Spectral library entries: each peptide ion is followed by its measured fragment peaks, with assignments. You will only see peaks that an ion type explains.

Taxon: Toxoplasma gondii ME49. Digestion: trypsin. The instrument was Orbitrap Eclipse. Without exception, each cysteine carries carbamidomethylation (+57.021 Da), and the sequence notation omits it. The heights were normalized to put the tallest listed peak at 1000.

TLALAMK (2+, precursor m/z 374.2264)
74.060|101 a_1
84.081|79 imm. K-17
86.096|406 imm. L/I
101.107|10 imm. K
104.053|51 imm. M
129.102|132 y_1-18
130.086|86 y_1-17
147.113|186 y_1
157.134|98 internal LA-28
175.090|29 internal AM-28
185.129|227 internal LA
187.144|1000 a_2
197.128|38 b_2-18
203.085|15 internal AM
215.139|232 b_2
256.166|285 internal ALA
260.143|30 y_2-18
278.154|234 y_2
286.177|21 b_3
298.213|25 internal LAL
349.191|180 y_3
369.250|13 internal LALA
387.206|18 internal ALAM
462.275|89 y_4
533.312|314 y_5
646.396|49 y_6
Certainty: secure, 99%